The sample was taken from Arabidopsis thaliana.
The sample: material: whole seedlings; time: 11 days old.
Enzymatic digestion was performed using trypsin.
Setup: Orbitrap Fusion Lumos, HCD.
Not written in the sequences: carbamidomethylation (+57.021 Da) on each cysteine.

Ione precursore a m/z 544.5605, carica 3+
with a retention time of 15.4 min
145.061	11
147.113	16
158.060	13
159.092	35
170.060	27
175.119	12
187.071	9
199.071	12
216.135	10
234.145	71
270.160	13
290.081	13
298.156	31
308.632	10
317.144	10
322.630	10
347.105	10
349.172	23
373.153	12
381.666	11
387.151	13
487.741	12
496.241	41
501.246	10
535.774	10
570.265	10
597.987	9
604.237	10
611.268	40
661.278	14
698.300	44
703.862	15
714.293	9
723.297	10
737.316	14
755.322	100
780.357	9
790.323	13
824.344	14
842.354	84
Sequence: WKGECESGSDFDSK
Conf.: 0.99
Not ruled out: -
Modified residues: only the fixed ones
Monoisotopic mass: 1630.6570 Da
Precursor mass error: +1.7 ppm
Observed mass: 1630.660 Da
Residues the ladder does not order: K2-E4
Marked peaks: y7 = 755.322 | y8 = 842.354 | y2 = 234.145 | y6 = 698.300 | y4 = 496.241 | y5 = 611.268 | immonium W = 159.092 | b2-NH3 = 298.156 | y3 = 349.172 | y1 = 147.113 | y7-H2O = 737.316 | y8-H2O = 824.344 | b5 = 661.278 | b6-NH3 2+ = 387.151 | internal EC = 290.081 | b6 = 790.323 | internal SG = 145.061 | y13 2+ = 723.297 | y2-H2O = 216.135 | b5-NH3 2+ = 322.630 | b4 = 501.246 | internal GEC = 347.105 | y13-H2O 2+ = 714.293 | internal GE = 187.071